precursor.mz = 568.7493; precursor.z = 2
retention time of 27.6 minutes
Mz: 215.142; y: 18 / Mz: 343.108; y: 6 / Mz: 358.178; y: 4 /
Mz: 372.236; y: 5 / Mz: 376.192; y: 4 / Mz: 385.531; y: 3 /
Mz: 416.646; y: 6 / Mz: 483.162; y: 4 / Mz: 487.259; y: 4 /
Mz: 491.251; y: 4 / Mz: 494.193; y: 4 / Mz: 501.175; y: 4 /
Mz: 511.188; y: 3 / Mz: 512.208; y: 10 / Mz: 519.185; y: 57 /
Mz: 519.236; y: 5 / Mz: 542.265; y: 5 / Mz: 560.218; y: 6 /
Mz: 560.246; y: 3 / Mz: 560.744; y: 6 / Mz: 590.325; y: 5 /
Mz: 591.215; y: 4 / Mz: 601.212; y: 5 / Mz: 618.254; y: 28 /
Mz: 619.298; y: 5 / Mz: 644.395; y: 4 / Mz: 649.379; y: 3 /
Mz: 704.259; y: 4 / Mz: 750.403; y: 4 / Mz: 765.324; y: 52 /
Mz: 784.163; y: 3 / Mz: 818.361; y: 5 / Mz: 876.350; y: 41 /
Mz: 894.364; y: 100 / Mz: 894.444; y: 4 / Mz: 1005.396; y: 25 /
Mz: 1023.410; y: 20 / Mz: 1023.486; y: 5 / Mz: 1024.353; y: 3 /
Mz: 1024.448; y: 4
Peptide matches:
1. IEEFVY(+79.97)EK 99%
Modifications: phosphorylation on Y6
Theoretical neutral mass: 1135.4839 Da
Intensity explained: 74%
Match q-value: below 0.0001
Order taken from the database: Y6-K8
Fragment annotation: 215.142 = a2 | 343.108 = internal-VY(+79.97) | 501.175 = y3-18 | 512.208 = y7(2+) | 519.185 = y3 | 618.254 = y4 | 765.324 = y5 | 876.350 = y6-18 | 894.364 = y6 | 1005.396 = y7-18 | 1023.410 = y7

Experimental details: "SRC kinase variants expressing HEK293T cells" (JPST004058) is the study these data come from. Origin (species): Homo sapiens. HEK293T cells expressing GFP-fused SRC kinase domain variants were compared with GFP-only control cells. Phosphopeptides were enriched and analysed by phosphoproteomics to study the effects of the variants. Recorded for this sample: strain: HEK293T; material: cell lysate; extract: TiO2 phosphopeptide enrichment. Proteins were proteolysed with trypsin.